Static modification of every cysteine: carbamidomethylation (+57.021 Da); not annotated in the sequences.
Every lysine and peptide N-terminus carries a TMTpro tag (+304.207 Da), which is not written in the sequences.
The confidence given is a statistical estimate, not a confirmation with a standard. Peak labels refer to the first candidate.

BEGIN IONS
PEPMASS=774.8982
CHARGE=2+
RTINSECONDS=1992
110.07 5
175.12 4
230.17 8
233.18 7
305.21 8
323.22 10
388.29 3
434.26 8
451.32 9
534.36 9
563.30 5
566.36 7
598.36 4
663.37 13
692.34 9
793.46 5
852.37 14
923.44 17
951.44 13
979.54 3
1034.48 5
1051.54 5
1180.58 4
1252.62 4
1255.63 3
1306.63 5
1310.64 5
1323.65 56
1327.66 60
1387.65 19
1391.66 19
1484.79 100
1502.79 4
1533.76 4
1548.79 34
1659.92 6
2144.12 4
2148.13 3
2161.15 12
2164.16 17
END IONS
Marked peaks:
- y1, 451.32
- y2, 598.36
- b1, 434.26
- b2, 563.30
- b3, 692.34
- b4, 852.37
- b5, 951.44
- y2-CH4SO, 534.36
- y4-CH4SO, 793.46
- y6-CH4SO, 1051.54
- b6-CH4SO, 1034.48
- a5, 923.44
- parent, 1548.79
- whole tag, 305.21
Best candidate: EEECVM[+15.9949]K (fairly high, 90%)
Modified residues: oxidation on M6
Molecular formula: C52[13C]14H111N11[15N]4O22S2
Calculated monoisotopic mass: 1547.7821 Da
Share of listed intensity explained: 27%
Cleavages seen: 6 of 6
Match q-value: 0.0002
From protein: Protein-tyrosine kinase 2-beta (Ptk2b, P70600)
Position in protein: 243-249

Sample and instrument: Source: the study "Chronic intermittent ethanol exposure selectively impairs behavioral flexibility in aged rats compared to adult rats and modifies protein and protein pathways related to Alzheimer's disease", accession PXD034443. Taxon: Rattus norvegicus. Digestion of the proteins employed trypsin. Note that the instrument was Q Exactive HF.